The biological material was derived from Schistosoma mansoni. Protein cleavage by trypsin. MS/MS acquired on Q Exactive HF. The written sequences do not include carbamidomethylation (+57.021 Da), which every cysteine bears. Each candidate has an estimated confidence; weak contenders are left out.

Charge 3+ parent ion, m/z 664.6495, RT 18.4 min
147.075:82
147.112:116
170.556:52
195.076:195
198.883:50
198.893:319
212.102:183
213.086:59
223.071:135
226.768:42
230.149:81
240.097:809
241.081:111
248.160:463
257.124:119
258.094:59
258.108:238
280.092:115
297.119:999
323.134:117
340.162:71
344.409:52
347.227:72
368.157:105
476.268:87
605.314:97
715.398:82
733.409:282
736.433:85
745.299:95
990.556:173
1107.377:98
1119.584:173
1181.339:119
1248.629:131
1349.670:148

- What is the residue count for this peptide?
  17 residues.

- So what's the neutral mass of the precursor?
  Mass (neutral) 1990.927 Da, computed as (m/z − 1.00728) × 3.

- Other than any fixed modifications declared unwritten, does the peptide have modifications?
  The answer is no.

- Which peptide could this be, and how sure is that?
  EQGAQETEEEKKEEVTK
Confidence in the match: 99%

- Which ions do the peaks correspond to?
  m/z 147.112: y1
m/z 230.149: y2-H2O
m/z 240.097: b2-H2O
m/z 241.081: b2-NH3
m/z 248.160: y2
m/z 257.124: int. QGA
m/z 258.108: b2
m/z 297.119: b3-H2O
m/z 347.227: y3
m/z 368.157: b4-H2O
m/z 476.268: y4
m/z 605.314: y5
m/z 715.398: y6-H2O
m/z 733.409: y6
m/z 990.556: y8
m/z 1119.584: y9
m/z 1248.629: y10
m/z 1349.670: y11

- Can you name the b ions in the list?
  b2.

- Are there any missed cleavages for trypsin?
  Total missed: 2 (after K11 and K12).